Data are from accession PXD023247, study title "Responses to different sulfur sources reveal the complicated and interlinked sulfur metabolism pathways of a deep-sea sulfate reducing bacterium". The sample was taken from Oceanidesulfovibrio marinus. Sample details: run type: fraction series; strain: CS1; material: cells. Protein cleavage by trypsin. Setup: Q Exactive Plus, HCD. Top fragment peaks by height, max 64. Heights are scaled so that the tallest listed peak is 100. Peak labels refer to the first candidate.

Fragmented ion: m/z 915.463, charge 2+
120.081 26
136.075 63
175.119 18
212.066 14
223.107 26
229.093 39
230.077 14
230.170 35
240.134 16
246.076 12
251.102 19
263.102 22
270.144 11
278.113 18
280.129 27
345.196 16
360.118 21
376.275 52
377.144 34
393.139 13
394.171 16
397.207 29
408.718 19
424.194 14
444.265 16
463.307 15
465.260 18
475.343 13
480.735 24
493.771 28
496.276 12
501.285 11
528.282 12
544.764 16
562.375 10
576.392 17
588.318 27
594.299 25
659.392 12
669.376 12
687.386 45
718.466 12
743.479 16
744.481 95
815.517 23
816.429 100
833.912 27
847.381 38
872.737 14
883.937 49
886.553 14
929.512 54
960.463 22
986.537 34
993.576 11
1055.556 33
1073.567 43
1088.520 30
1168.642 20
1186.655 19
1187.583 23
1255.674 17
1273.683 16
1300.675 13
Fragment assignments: y2 +NF 280.129; y3 +N 394.171; b1 +[TMT6plex]-D 345.196; b2 +V 444.265; b3 +G 501.285; b4 +S 588.318; b5 +V 687.386; b6 +E 816.429; b7 +L 929.512; b8 +G 986.537; b9 +S 1073.567; b10 +L 1186.655; b11 +S 1273.683; y2-17 263.102; y3-17 377.144; b5-18 669.376; b9-18 1055.556; b10-18 1168.642; b11-18 1255.674; a5 659.392; internal-SY-28 223.107; internal-NN 229.093; internal-SY 251.102; internal-YN 278.113; imm F 120.081; imm Y 136.075; whole tag 230.170
What it could be:
1. [TMT6plex]-DVGSVELGSLSYNNF (confidence 99%)
Modifications: a TMT 6/10/11-plex tag on the N-terminus
Elemental formula: C78[13C]4H125N18[15N]O28
Calculated monoisotopic mass: 1828.9046 Da
Matched intensity: 50%
Backbone bonds with an ion: 13 of 14
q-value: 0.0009
From protein: Multidrug efflux RND transporter permease subunit (E8L03_16125, A0ABX6NIG8)
Position in protein: 265-279
Termini: one end was not made by the enzyme